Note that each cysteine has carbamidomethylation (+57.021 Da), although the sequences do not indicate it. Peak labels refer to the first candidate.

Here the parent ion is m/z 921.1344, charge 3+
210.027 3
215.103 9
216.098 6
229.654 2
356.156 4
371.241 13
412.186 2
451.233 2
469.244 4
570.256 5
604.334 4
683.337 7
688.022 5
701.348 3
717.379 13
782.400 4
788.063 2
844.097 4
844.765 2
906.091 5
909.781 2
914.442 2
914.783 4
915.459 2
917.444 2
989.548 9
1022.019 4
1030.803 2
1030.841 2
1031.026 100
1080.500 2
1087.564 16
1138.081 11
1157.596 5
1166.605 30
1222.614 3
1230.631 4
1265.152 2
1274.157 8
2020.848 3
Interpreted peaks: y11++ (604.33), y13++ (717.38), y20++ (1031.03), y21++ (1087.56), y22++ (1138.08), y23++ (1166.61), y24++ (1230.63), y25++ (1274.16), b2 (215.10), b7 (701.35), y20-H2O++ (1022.02), y23-H2O++ (1157.60), y25-H2O++ (1265.15), b4-H2O (412.19), b6-H2O (570.26), b7-H2O (683.34), precursor-NH3+++ (915.46), int SQ (216.10)
Leading candidate: DVSQGTLPSSGAVEPEPEPQGTPGRLR
Confidence: very likely
Not ruled out: none
Chemical formula: C116H189N35O43
Theoretical neutral mass: 2760.3678 Da
Intensity explained: 74%
Bond coverage: 8 of 26
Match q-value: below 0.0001
From protein: Protein ELYS (Ahctf1, Q8CJF7)
Protein's organism: Mus musculus
Observed mass: 2760.381 Da
Stretches of unproven order: D1-V2, P8-E14, P15-E16, P17-R27

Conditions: The sample was obtained from Mus musculus. Recorded for this sample: material: primary hepatocytes; genotype: liver-specific Cluh knockout. Peptides were produced with trypsin as the protease. The fragmentation method was HCD, and the measurements were made on Q Exactive.